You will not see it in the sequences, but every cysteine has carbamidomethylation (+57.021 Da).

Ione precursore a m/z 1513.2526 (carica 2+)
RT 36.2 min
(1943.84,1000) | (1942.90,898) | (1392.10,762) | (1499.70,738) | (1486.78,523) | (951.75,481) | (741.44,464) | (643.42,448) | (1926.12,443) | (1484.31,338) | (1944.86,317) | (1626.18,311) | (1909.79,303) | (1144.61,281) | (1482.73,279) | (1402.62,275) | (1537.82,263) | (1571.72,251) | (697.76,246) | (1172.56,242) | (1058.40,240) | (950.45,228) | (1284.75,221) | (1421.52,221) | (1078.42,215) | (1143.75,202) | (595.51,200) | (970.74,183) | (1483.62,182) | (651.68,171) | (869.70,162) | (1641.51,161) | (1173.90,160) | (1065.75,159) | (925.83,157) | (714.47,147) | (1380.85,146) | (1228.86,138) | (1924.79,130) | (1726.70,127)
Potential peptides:
1. QVAPTCLVVDPSSTAPTENSTGVAPGSLNR 90%
Mods: only the fixed ones
Molecular formula: C126H209N37O47S
Mass error: +2.8 ppm
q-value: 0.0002
Taxon: Rattus norvegicus
Measured neutral mass: 3024.491 Da
Fragment annotation: 643.42 [y6] | 714.47 [y7] | 1058.40 [y11] | 1172.56 [y12] | 1402.62 [y14] | 1499.70 [y15] | 1942.90 [y20] | 1482.73 [y15-NH3] | 741.44 [y15-H2O^2] | 950.45 [b9-H2O] | 1483.62 [y15-NH3 13C] | 1943.84 [y20 13C]

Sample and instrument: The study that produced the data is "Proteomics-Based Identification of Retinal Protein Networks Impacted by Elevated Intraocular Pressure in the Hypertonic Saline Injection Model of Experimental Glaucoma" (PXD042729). Derived from Rattus norvegicus. Sample details: strain: Brown Norway; material: retina. The proteins were cleaved with trypsin. Mass spectrometer: LTQ Orbitrap Velos. MS2 resolution: low (0.5 m/z tolerance).